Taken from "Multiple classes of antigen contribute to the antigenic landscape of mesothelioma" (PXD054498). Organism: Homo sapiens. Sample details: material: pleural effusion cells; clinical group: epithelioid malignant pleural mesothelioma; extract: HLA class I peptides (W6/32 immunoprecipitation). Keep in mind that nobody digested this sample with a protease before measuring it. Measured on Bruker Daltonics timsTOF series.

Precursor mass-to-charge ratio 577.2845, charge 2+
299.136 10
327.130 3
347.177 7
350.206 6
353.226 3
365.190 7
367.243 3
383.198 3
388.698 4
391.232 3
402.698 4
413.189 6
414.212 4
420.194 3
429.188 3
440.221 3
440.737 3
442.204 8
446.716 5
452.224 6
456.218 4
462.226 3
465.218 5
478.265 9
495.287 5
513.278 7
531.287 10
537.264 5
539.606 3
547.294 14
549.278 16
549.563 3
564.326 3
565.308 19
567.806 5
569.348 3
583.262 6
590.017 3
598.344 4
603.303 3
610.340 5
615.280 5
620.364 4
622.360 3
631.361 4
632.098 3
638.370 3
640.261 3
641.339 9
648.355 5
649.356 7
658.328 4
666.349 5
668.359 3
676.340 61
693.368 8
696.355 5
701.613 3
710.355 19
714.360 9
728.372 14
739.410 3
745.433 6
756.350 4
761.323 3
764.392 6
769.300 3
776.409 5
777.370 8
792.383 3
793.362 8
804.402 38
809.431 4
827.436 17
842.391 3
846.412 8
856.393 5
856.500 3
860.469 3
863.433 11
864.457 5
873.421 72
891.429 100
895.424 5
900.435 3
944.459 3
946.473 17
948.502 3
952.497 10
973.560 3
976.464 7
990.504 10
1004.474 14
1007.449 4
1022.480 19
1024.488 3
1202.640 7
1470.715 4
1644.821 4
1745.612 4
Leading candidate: YYLHVQSML (0.99)
Chemical formula: C54H80N12O14S | Calculated mass: 1152.5638 Da | Precursor mass error: -8.1 ppm | Bond coverage: 7 of 8 | Protein match: Guanine nucleotide exchange protein SMCR8 (SMCR8, Q8TEV9) | Taxon: Homo sapiens | Neutral mass: 1152.554 Da | Order not shown by the fragments: H4-V5
Fragment ions: 891.429 [b7]; 873.421 [b7-H2O]; 676.340 [b5]; 804.402 [b6]; 1022.480 [b8]; 827.436 [y7]; 1004.474 [b8-H2O]; 863.433 [a7]; 990.504 [y8]; 299.136 [a2]; 714.360 [y6]; 365.190 [int(HVQ)]; 513.278 [int(YLHV)]; 452.224 [int(HVQS)]; 696.355 [y6-H2O]; 648.355 [a5]; 776.409 [a6]; 658.328 [b5-H2O]; 809.431 [y7-H2O]; 414.212 [y7^2+]; 402.698 [b6^2+]; 327.130 [b2]; 440.221 [b3]